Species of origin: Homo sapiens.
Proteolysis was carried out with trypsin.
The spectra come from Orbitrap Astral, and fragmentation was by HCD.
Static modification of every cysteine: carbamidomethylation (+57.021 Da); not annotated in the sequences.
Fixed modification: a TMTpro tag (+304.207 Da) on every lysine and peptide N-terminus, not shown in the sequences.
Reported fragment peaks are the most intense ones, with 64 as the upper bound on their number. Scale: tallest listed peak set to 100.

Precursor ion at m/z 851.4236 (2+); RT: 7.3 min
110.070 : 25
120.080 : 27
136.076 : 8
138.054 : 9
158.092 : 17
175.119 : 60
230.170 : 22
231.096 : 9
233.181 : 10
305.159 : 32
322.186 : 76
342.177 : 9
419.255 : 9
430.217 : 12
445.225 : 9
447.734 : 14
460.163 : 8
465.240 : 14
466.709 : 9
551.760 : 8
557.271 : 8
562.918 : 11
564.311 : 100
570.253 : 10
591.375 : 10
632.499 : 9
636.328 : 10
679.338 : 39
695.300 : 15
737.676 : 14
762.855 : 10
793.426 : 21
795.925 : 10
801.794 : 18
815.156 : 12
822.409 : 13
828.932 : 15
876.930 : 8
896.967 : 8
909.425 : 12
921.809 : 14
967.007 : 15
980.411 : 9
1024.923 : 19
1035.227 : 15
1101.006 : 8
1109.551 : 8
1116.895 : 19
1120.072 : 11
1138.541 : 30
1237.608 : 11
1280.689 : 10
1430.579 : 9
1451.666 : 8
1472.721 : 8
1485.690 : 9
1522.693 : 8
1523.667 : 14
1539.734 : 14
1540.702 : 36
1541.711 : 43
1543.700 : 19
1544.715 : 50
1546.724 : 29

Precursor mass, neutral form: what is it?
Neutral mass = 2 × (m/z − 1.00728) = 1700.833 Da.

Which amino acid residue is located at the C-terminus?
Arginine (R).

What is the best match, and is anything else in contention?
CQSLTEDLEFR (secure)

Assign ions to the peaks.
y1 +R (175.119), y2 +F (322.186), y4 +LE (564.311), y5 +D (679.338), y7 +TE (909.425), y9 +SL (1109.551), y10 +Q (1237.608), b1 +C (465.240), b4 +QSL (793.426), b7 +TED (1138.541), y1-NH3 (158.092), y2-NH3 (305.159), immonium F (120.080)

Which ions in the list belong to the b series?
b1, b4 and b7.

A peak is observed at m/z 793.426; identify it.
The m/z 793.426 peak is b4, meaning the first 4 residues (CQSL), charge 1+.

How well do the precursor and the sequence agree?
Calculated m/z: 851.4255; error: -2.2 ppm.